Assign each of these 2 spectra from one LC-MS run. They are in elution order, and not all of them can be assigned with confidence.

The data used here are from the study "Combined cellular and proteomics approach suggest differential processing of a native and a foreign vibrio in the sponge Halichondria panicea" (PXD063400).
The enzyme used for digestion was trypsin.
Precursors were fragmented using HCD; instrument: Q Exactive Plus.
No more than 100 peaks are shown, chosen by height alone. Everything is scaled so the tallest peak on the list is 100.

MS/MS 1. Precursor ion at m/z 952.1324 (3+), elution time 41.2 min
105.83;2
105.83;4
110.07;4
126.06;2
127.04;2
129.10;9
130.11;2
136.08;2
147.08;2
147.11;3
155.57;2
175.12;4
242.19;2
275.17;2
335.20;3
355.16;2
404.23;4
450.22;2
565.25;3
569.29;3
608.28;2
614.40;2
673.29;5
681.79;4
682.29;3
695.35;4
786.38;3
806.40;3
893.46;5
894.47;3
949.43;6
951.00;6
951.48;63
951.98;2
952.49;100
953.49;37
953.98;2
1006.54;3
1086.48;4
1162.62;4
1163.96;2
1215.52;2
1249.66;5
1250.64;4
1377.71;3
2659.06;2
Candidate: TREGNDLYHEM[Oxidation]IESGVISLKDDTSK picked at isotope +1, 0.99
Modified residues: oxidation on M11; Theoretical neutral mass: 2852.3498 Da
Fragment matches: Imm-H 110.07, y1-H2O 129.10, y1-H2O isotope 130.11, Imm-Y 136.08, y1 147.11, internal-LK 242.19, y3 335.20, y4 450.22, y5 565.25, b10++ 608.28, b6 673.29, b11++ 681.79, b11++ isotope 682.29, b7 786.38, y8 893.46, y8 isotope 894.47, b8 949.43, y9 1006.54, b9 1086.48, y11 1162.62, b10 1215.52, y12 1249.66

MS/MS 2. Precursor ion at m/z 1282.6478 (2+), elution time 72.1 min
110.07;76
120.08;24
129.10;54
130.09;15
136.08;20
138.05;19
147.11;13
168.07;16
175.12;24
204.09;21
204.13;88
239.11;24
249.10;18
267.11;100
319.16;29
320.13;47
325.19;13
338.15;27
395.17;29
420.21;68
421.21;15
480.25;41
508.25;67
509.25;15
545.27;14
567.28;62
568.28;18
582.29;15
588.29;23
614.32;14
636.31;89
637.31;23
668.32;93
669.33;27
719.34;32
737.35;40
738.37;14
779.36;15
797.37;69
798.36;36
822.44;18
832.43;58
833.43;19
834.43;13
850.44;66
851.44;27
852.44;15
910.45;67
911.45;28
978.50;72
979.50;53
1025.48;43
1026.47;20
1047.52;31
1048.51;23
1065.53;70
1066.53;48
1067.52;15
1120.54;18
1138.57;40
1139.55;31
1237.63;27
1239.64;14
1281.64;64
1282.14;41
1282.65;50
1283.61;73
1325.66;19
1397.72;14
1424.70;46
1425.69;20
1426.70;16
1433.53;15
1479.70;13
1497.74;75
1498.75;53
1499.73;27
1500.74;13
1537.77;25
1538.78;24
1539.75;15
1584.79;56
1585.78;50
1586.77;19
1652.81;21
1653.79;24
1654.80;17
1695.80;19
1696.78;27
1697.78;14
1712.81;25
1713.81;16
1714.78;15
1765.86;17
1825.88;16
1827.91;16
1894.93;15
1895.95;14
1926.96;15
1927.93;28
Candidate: GMDKLIHDDKGSVTISNDGATIM[Oxidation]K picked at isotope +2, 0.40
Fragment matches: Imm-H 110.07, y1-H2O 129.10, y1-NH3 130.09, y1 147.11, b5 545.27, y13-NH3++ 668.32, b8 910.45, b8 isotope 911.45, b9 1025.48, y10-H2O 1047.52, y10-H2O isotope 1048.51, y10 1065.53, y10 isotope 1066.53, precursor++ 1281.64, precursor++ isotope 1282.14, precursor++ 2nd isotope 1282.65, b14-H2O 1479.70, b14 1497.74, b14 isotope 1498.75, y15 1537.77, y15 isotope 1538.78, y16 1652.81, b18 1926.96